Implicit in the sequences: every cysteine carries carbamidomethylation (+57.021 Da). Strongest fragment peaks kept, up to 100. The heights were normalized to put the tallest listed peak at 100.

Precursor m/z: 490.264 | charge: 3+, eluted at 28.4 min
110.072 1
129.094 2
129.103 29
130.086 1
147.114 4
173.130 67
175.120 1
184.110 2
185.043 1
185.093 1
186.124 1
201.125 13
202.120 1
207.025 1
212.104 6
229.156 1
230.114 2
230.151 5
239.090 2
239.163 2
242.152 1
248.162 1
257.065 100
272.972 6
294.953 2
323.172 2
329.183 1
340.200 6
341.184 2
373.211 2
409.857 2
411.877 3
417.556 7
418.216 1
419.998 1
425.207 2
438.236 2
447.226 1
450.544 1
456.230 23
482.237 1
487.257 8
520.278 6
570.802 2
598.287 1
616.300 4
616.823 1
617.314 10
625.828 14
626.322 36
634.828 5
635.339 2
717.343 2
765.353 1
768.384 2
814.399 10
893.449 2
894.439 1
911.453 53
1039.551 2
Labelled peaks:
129.103 y1-H2O
130.086 y1-NH3
147.114 y1
173.130 a2
201.125 b2
202.120 int QT-CO
212.104 int GGP
230.114 int QT
230.151 int TK
242.152 int LQ
329.183 b3
373.211 y3
425.207 int PPTE
447.226 y9-H2O^2
456.230 y9^2
487.257 y5
520.278 b10^2
570.802 y11^2
598.287 y6-H2O
616.300 y6
625.828 y12-H2O^2
626.322 y12-NH3^2
634.828 y12^2
717.343 y7
814.399 y8
893.449 y9-H2O
911.453 y9
1039.551 b10
Best match: SLQTKPPTEGGPEK
Posterior probability: 0.99
Elemental formula: C63H105N17O23
Protein match: Uncharacterized protein C16orf46 (C16orf46, Q6P387)
Organism: Homo sapiens
Measured neutral mass: 1467.770 Da

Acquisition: Sample origin: Homo sapiens. Dissociation method: HCD.